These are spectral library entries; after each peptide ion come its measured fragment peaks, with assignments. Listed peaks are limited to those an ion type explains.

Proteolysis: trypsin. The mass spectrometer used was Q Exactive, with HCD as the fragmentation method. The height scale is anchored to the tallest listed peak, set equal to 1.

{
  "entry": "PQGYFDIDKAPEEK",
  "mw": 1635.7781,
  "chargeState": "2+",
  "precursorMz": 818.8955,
  "masses": [120.081, 129.102, 130.086, 136.076, 147.113, 186.087, 193.097, 198.123, 199.107, 221.092, 226.118, 227.102, 244.129, 258.144, 263.103, 276.155, 283.140, 349.150, 356.145, 387.187, 405.197, 418.208, 446.203, 483.187, 484.239, 491.212, 502.250, 555.278, 565.277, 573.288, 593.272, 701.382, 706.339, 708.298, 761.366, 761.858, 770.371, 810.386, 816.409, 929.494, 936.408, 1044.521, 1117.530, 1135.542, 1191.589, 1354.653, 1355.655, 1361.635, 1411.672, 1522.714],
  "heights": [0.11, 0.17, 0.07, 0.09, 0.12, 0.06, 0.07, 0.30, 0.06, 0.05, 0.88, 0.14, 0.06, 0.27, 0.05, 0.36, 0.47, 0.09, 0.18, 0.08, 0.06, 0.28, 0.20, 0.10, 0.09, 0.05, 1.00, 0.08, 0.08, 0.33, 0.07, 0.29, 0.06, 0.22, 0.07, 0.16, 0.06, 0.07, 0.22, 0.16, 0.10, 0.17, 0.11, 0.13, 0.28, 0.07, 0.08, 0.05, 0.45, 0.06],
  "ann": ["F immonium", "y1-18", "y1-17", "Y immonium", "y1", "internal QG", "internal GY-28", "a2", "internal PE-28", "internal GY", "b2", "internal PE", "internal DK", "y2-18", "internal FD", "y2", "b3", "internal QGY", "internal PEE", "y3-18", "y3", "a4", "b4", "internal GYFD", "y4-18", "internal FDID", "y4", "y5-18", "a5", "y5", "b5", "y6", "y12^2", "b6", "y13-18^2", "y13-17^2", "y13^2", "p-17^2", "y7", "y8", "b8", "y9", "b10-18", "b10", "y10", "y11", "y11 13C", "b12", "y12", "y13-17"]
}
Match confidence: 0.99

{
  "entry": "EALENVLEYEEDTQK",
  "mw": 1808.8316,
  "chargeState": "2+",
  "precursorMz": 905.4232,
  "masses": [129.102, 136.076, 147.113, 173.092, 183.077, 186.124, 201.087, 214.119, 215.139, 226.082, 230.113, 243.134, 244.093, 258.145, 275.171, 293.113, 296.160, 314.171, 325.151, 343.161, 357.177, 376.219, 425.205, 443.215, 456.246, 491.245, 539.246, 540.229, 620.289, 638.314, 656.325, 731.322, 749.330, 912.394, 1023.426, 1041.437, 1136.505, 1154.523, 1155.525, 1253.600, 1367.632, 1368.639, 1496.676, 1497.679],
  "heights": [0.17, 0.17, 0.15, 0.32, 0.19, 0.17, 0.81, 0.13, 0.06, 0.13, 0.05, 0.45, 0.23, 0.15, 0.16, 0.07, 0.31, 0.32, 0.11, 0.16, 0.37, 0.34, 0.06, 0.12, 0.15, 0.31, 0.06, 0.21, 0.32, 0.31, 0.17, 0.06, 0.26, 0.46, 0.14, 0.61, 0.05, 0.96, 1.00, 0.19, 0.26, 0.37, 0.12, 0.14],
  "ann": ["y1-18", "Y immonium", "y1", "a2", "b2-18", "internal NV-28", "b2", "internal NV", "internal LE-28", "internal EN-18", "internal TQ", "internal LE", "internal EN", "y2-17", "y2", "internal EY", "b3-18", "b3", "internal ENV-18", "internal ENV", "internal LEN", "y3", "b4-18", "b4", "internal LENV", "y4", "b5-18", "b5-17", "y5", "b6-18", "b6", "y6-18", "y6", "y7", "y8-18", "y8", "y9-18", "y9", "y9 13C", "y10", "y11", "y11 13C", "y12", "y12 13C"]
}
Match confidence: 0.99